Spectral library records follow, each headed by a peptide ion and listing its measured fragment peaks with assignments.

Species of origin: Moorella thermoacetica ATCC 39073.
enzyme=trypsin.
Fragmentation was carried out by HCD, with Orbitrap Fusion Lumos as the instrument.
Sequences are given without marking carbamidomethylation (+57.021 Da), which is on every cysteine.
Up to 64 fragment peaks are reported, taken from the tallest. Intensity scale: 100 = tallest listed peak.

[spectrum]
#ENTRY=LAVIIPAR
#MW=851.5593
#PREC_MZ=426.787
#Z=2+
MZ  Relative  Ion
110.071  5
120.081  11
129.103  10
130.086  5
136.076  9
141.102  3  PA-CO internal
143.118  13  AV-CO internal
147.113  5
155.081  3
157.134  35  a2
158.092  4  y1-NH3
169.097  4  PA internal
169.133  7
171.113  6  AV internal
175.119  32  y1
178.240  13
178.260  5
181.097  5
182.093  3
183.113  3
185.129  49  b2
185.165  21  VI-CO internal
195.077  3
197.129  4
199.181  5
201.123  4
209.092  5
213.160  17  VI internal
215.139  4
229.129  3  y2-NH3
233.132  14
234.123  8
239.176  8
241.082  8
242.150  3
246.155  5  y2
256.094  5
280.166  3
284.197  20  b3
297.120  5
311.135  5
326.182  24  y3-NH3
327.129  3
343.209  48  y3
359.240  9
369.287  3  a4
375.236  3
376.239  4
382.192  4
397.281  3  b4
431.727  5
439.265  3  y4-NH3
456.293  68  y4
474.266  7
488.257  6
489.319  4
545.305  12
569.377  100  y5
589.367  4
590.383  10
644.376  7
668.445  74  y6
739.483  37  y7
747.425  3
How sure: 99%

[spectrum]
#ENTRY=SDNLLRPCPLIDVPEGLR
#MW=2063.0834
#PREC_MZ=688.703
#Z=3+
MZ  Relative  Ion
136.076  6
169.134  9  VP-CO internal
175.072  6  a2
175.119  14  y1
178.252  6
183.149  26  PL-CO internal
197.129  20  VP internal
200.140  9
203.066  10  b2
211.144  41  PL internal
214.119  18
230.098  6  PC-CO internal
258.090  16  PC internal
263.140  9
279.134  44
280.130  16
286.165  13  y5++
296.197  43
310.213  72
317.109  15  b3
345.225  18  y3
362.172  6
379.197  17
381.287  37
409.282  61
410.239  11
426.203  14
430.193  10  b4
439.257  10  PLID internal
474.268  8  y4
478.736  11  b8++
495.332  7
523.325  33
524.312  13
527.255  10
554.296  13  y5-NH3
558.296  10
569.804  6
571.321  100  y5
574.333  12
575.320  32
583.808  7  b10++
643.384  12
645.372  8
670.390  66  y6
699.380  22  b6
709.423  7
761.415  11  y13++
785.417  70  y7
817.959  21  y14++
818.459  28  y14++ M+1
852.437  8
865.454  13
874.498  8  y15++
898.501  37  y8
928.466  8  a8
931.521  7  y16++
932.023  18
956.464  29  b8
965.528  13
1108.640  11  y10
1138.604  15  a10
1166.604  24  b10
1394.708  17  b12
How sure: 99%

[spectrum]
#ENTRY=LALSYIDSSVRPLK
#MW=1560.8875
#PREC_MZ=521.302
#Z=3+
MZ  Relative  Ion
120.081  14
129.103  11  y1-H2O
130.087  8  y1-NH3
136.076  48  imm. Y
147.113  14  y1
157.134  54  a2
169.097  7
173.129  9  LS-CO internal
175.119  14
178.249  24
185.129  46  b2
185.165  6
187.144  8
197.128  8
199.181  41
201.123  11  LS internal
223.108  30  SY-CO internal
227.176  30
235.144  14
244.130  10
247.107  9
249.160  16
251.103  22  SY internal
254.150  6
265.118  18
293.114  9
299.061  7
301.059  11
346.177  21  LSY-H2O internal
357.251  8  y3
364.188  9  LSY internal
409.219  16
416.261  10
451.260  7  y8++
487.300  10
490.226  8
507.800  26  y9++
513.352  10  y4
519.296  10
524.247  29
555.243  14
572.343  8
589.332  26  y10++
601.341  14
612.416  9  y5
632.849  50  y11++
637.332  38
646.313  25
689.391  38  y12++
699.458  16  y6
715.386  50
724.911  21  y13++
747.425  7
750.416  26
771.447  11
777.356  21
779.416  12
786.485  41  y7
814.454  74
901.510  100  y8
927.537  18
1014.596  44  y9
1177.648  9  y10
1264.691  10  y11
How sure: 99%

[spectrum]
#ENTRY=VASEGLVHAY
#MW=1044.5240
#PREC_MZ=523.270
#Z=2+
MZ  Relative  Ion
110.072  5  imm. H
120.081  8
136.076  3  imm. Y
143.118  90  a2
159.077  5  AS internal
171.078  5
171.113  69  b2
181.109  3  HA-CO internal
182.081  6  y1
189.087  17  SE-CO internal
191.118  4
199.072  4  SE-H2O internal
209.104  23  HA internal
217.082  16  SE internal
237.135  12  VH internal
240.135  6  b3-H2O
253.119  7  y2
258.145  11  b3
270.110  3
274.104  8  SEG internal
308.172  7  VHA internal
341.182  3
359.193  7  a4
369.177  7  b4-H2O
372.167  5  y3-H2O
379.249  5
387.188  9  b4
388.209  4  b8-H2O++
390.178  99  y3
407.241  14  GLVH internal
429.212  7  y8-H2O++
450.285  4
464.730  10  y9-H2O++
468.248  4
478.279  21
486.256  6
489.245  24  y4
514.268  3  prec-H2O++
518.274  3
536.285  6
539.284  4  b6-H2O
557.294  3  b6
595.322  12
602.332  9  y5
605.305  6
607.321  7
623.316  32
659.352  65  y6
666.358  12
676.343  8
694.353  49
711.389  4
747.385  3
765.391  13
770.384  9  y7-H2O
788.395  18  y7
825.410  3
826.415  9
857.415  7  y8-H2O
875.427  100  y8
885.412  4
897.450  3
928.453  9  y9-H2O
946.465  49  y9
How sure: 99%